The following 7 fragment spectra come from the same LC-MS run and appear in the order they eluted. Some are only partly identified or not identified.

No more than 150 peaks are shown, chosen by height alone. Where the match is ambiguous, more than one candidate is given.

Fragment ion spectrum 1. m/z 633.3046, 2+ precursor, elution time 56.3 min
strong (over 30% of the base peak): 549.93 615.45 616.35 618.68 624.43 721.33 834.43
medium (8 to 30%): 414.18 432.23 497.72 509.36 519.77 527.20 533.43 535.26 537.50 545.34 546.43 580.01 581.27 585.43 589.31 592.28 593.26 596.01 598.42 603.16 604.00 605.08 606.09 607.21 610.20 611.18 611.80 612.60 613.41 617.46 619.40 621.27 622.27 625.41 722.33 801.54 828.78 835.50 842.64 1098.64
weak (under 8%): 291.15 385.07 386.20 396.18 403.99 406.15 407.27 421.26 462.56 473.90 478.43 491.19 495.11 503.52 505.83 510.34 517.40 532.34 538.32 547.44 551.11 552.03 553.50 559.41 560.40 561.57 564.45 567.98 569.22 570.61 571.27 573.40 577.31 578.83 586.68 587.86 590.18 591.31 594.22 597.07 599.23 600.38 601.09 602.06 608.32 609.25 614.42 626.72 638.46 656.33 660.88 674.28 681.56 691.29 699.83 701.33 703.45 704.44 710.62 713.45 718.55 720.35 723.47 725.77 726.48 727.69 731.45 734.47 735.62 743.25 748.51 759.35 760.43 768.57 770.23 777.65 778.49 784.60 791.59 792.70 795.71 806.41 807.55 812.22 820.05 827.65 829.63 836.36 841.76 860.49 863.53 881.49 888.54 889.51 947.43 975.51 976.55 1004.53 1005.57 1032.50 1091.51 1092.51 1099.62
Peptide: unknown

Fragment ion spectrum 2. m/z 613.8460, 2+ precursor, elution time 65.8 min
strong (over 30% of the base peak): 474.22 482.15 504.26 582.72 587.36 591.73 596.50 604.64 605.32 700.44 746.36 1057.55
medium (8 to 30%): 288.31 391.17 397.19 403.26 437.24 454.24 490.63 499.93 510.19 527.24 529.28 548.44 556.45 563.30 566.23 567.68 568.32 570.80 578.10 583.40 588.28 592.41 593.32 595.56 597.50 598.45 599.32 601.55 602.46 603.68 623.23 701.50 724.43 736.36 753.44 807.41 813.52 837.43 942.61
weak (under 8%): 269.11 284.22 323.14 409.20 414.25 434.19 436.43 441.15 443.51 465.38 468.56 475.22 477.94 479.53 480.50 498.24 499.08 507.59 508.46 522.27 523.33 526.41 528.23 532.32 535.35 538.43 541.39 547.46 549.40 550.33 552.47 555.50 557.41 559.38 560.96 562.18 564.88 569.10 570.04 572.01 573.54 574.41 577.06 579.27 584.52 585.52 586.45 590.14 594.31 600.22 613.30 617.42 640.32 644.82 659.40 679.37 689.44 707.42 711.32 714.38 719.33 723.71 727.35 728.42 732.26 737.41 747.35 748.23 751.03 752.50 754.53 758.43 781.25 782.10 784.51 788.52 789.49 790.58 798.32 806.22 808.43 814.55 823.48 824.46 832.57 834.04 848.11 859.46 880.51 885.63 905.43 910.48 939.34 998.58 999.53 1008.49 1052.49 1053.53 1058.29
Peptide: [+57.0215]-NGGQILIADLR
Certainty: very weak
Peak identities: b3-NH3 (269.11) | y2 (288.31) | b4-NH3 (397.19) | y3 (403.26) | b4 (414.25) | y4 (474.22) | y4 M+1 (475.22) | y9^2+ (499.93) | b5-NH3 (510.19) | b5 (527.24) | b5 M+1 (528.23) | y5 (587.36) | y5 M+1 (588.28) | parent-H2O^2+ (604.64) | b6-NH3 (623.23) | b6 (640.32) | y6 (700.44) | y6 M+1 (701.50) | b7-NH3 (736.36) | b7-NH3 M+1 (737.41) | b7 (753.44) | b7 M+1 (754.53) | b8-NH3 (807.41) | b8-NH3 M+1 (808.43) | y7 (813.52) | y7 M+1 (814.55) | b8 (824.46) | y9 (998.58) | y9 M+1 (999.53) | b10 (1052.49) | b10 M+1 (1053.53)

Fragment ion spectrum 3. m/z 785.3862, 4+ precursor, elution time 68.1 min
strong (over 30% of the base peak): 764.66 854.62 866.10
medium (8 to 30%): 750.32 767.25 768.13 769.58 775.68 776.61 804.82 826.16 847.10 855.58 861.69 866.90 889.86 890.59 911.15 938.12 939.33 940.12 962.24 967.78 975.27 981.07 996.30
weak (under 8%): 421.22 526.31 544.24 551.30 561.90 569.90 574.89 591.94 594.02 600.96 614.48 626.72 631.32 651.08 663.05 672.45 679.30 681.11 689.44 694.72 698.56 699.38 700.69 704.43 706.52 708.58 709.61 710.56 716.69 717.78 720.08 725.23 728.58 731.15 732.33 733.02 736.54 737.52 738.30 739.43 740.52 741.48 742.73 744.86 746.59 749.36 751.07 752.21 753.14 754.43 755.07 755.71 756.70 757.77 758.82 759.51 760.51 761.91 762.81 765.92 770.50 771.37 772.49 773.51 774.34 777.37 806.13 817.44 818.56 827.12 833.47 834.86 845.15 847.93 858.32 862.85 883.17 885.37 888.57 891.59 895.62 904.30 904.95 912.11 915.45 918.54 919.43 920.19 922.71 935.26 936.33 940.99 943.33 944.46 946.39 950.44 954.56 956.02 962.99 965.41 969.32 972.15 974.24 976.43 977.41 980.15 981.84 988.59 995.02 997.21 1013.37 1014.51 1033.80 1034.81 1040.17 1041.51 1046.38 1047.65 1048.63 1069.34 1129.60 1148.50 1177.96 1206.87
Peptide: VVETDPSPYC[+57.0215]IVAPDTVIHC[+57.0215]EGE[+57.0215]PIKR
Certainty: very weak
Next best: VVETDPSPYC[+57.0215]IVAPDTVIHC[+57.0215]E[+57.0215]GEPIKR [very weak]; VVETDPSPYC[+57.0215]IVAPDTVIH[+57.0215]C[+57.0215]EGEPIKR [very weak]
Peak identities (first sequence): b5 (544.24) | y5 (699.38) | b14^2+ (764.66) | y14^2+ (854.62) | y22^3+ (866.10) | y15^2+ (889.86) | y24^3+ (938.12) | y25^3+ (981.07) | y17^2+ (996.30)

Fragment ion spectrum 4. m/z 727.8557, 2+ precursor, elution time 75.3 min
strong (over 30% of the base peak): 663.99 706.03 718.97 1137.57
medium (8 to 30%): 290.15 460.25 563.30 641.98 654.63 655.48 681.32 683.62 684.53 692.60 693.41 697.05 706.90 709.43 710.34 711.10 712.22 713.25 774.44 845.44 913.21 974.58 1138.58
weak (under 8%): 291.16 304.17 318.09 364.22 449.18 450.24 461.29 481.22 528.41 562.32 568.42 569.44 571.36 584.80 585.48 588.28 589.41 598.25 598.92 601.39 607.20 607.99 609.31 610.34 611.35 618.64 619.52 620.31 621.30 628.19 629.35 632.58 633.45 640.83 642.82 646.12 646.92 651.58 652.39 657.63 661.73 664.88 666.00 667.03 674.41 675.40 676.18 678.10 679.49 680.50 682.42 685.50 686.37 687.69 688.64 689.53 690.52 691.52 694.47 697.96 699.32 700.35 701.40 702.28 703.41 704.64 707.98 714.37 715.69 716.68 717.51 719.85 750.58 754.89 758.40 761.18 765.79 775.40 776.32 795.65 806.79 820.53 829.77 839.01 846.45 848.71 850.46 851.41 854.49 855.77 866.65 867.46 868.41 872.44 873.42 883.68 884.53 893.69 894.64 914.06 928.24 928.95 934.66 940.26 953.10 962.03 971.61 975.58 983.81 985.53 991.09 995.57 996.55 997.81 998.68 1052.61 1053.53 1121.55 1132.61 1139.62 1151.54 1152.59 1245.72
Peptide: [+57.0215]-FIYEAWQGVER
Certainty: moderate
Peak identities: a2 (290.15) | y2 (304.17) | y4 (460.25) | y4 M+1 (461.29) | b3 (481.22) | b4 (610.34) | b5 (681.32) | b5 M+1 (682.42) | parent-H2O^2+ (718.97) | y6 (774.44) | y6 M+1 (775.40) | y7 (845.44) | y7 M+1 (846.45) | b6 (867.46) | b6 M+1 (868.41) | y8 (974.58) | y8 M+1 (975.58) | b7 (995.57) | b7 M+1 (996.55) | y9 (1137.57) | y9 M+1 (1138.58) | b9 (1151.54) | b9 M+1 (1152.59)

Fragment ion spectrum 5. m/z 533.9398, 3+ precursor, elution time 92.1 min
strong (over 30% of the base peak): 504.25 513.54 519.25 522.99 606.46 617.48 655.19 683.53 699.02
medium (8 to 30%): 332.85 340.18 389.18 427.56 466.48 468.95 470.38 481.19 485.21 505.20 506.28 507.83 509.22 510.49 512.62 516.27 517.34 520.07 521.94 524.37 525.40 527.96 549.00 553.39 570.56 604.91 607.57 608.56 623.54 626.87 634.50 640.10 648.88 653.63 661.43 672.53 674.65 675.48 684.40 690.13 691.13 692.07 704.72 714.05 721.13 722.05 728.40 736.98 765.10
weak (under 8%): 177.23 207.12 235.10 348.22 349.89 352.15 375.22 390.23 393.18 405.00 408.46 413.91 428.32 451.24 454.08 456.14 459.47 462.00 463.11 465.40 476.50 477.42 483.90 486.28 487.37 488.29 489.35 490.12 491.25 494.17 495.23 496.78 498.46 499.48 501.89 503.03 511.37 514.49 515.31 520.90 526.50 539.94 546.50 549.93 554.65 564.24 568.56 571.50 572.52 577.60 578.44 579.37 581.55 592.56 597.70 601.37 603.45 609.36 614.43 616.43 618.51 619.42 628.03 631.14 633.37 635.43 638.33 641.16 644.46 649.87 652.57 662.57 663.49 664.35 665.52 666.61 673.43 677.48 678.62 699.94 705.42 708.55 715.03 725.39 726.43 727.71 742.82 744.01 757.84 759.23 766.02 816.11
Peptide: AYIVQLQIEDLTR with a calcium ion in place of two protons (+37.947 Da); the site is not settled
Certainty: strong
Organism: Rattus norvegicus
Peak identities: b2 (235.10) | b3 (348.22) | y3 (389.18) | y3 M+1 (390.23) | y4 (504.25) | y4 M+1 (505.20) | y8^2+ (513.54) | b9^2+ (549.00) | b10^2+ (606.46) | y10^2+ (626.87) | y11^2+ (683.53) | y12^2+ (765.10)

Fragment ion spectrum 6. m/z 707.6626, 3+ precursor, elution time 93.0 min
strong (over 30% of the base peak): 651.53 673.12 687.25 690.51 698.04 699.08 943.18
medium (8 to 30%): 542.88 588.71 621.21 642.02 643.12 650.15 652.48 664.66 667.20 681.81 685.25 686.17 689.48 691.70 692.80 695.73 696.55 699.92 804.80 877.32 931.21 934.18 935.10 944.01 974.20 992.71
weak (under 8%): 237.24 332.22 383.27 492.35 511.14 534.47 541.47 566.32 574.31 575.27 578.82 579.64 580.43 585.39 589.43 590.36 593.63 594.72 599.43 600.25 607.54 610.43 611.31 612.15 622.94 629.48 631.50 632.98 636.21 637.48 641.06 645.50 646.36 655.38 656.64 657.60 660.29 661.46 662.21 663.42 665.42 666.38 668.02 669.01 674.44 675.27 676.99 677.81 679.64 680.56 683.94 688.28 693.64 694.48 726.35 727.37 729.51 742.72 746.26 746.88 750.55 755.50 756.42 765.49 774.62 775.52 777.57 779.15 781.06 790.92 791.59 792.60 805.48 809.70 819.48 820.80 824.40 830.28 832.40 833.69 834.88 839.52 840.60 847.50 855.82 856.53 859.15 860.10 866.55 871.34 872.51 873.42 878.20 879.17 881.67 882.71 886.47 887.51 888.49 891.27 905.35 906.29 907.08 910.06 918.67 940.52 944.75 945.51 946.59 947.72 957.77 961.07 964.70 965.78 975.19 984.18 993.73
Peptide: unknown

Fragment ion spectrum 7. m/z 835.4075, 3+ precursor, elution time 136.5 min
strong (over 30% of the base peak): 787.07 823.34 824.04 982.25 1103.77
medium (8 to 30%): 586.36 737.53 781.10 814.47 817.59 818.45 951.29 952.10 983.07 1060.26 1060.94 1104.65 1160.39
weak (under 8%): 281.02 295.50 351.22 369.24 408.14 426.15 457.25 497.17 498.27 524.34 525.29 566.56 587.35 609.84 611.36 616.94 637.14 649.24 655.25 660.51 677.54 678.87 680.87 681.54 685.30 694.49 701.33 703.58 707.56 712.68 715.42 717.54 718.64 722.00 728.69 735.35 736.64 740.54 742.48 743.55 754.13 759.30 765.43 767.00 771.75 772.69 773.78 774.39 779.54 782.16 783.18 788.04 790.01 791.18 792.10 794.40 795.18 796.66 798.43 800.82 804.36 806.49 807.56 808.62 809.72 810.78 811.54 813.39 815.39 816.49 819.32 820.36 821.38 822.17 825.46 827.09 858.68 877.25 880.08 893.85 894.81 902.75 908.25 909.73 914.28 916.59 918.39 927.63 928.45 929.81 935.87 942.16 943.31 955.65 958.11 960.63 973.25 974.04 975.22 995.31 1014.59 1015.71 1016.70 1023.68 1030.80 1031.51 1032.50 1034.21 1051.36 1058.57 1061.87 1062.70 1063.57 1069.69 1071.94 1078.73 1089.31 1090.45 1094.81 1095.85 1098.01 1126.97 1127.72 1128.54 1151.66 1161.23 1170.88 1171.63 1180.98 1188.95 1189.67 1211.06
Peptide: QGLSGVPILSEEELSLLDEFYK and a calcium ion in place of two protons (+37.947 Da), position not fixed by the fragments
Certainty: strong
Peak identities: y3 (457.25) | y4 (586.36) | y4 M+1 (587.35) | y5 (701.33) | y6 (814.47) | y6 M+1 (815.39) | y7 (927.63) | y7 M+1 (928.45) | b18-H2O^2+ (951.29) | y16^2+ (982.25) | y8 (1014.59) | y8 M+1 (1015.71) | y18^2+ (1060.26) | y19^2+ (1103.77) | y20^2+ (1160.39)

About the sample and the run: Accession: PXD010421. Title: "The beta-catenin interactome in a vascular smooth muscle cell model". The sample was sourced from Rattus norvegicus. Affinity purification of beta-catenin from rat aortic vascular smooth muscle cells (A10) followed by LC-MS/MS to identify novel beta-catenin interacting proteins. Anti-beta-catenin immunoprecipitates were compared with pre-immune rabbit serum negative control pull-downs from separate biological replicates. Sample conditions: strain: A10 (ATCC CRL-1476); material: aortic vascular smooth muscle cells; medium: high glucose DMEM with 10% fetal bovine serum; treatment: rabbit serum control pull-down; extract: immunoprecipitate eluate. Cleavage enzyme: trypsin. Recorded with CID fragmentation (instrument: LTQ Orbitrap Elite). Fragment tolerance: 0.5 m/z.